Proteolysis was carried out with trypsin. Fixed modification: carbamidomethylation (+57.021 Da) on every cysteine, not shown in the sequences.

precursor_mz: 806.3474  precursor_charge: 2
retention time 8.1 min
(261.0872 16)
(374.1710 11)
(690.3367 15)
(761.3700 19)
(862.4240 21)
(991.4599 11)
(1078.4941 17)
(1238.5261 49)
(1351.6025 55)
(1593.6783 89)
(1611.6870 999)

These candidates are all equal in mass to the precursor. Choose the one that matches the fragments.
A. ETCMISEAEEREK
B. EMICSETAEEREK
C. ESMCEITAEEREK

B, sequence EMICSETAEEREK.

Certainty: 99%
Peak annotations:
mz,ion
690.3367,y5
761.3700,y6
862.4240,y7
991.4599,y8
1078.4941,y9
1238.5261,y10
1351.6025,y11
261.0872,b2
374.1710,b3
1611.6870,parent